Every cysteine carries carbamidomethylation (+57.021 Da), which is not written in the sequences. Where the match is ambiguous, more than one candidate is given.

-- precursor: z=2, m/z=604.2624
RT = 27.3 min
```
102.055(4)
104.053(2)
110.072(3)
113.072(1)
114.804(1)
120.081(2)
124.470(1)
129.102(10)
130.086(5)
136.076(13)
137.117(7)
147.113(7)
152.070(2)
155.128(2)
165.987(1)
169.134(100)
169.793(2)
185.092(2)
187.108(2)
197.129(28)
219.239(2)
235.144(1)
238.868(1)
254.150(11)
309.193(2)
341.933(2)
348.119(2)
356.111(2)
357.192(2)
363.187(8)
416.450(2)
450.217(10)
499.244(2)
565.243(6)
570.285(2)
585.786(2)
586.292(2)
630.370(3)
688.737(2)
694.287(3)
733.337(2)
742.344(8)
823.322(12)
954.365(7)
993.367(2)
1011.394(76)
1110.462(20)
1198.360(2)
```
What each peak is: 147.113 (y1), 363.187 (y3), 450.217 (y4), 565.243 (y5), 694.287 (y6), 823.322 (y7), 954.365 (y8), 1011.394 (y9), 1110.462 (y10), 197.129 (b2), 254.150 (b3), 129.102 (y1-H2O), 130.086 (y1-NH3), 993.367 (y9-H2O), 169.134 (a2), 102.055 (imm E), 104.053 (imm M)
Putative IDs:
1) PVGMEEDSSEK 99%
Theoretical neutral mass: 1206.5074 Da
Species: Homo sapiens

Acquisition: The sample was obtained from Homo sapiens. Sample details: material: formalin-fixed paraffin-embedded tumor tissue; clinical group: diffuse large B-cell lymphoma; mixed: patient tumor and super-SILAC cell line standard; extract: tryptic peptides, strong anion exchange fractionation. Cleaved with trypsin. Precursors were fragmented using HCD.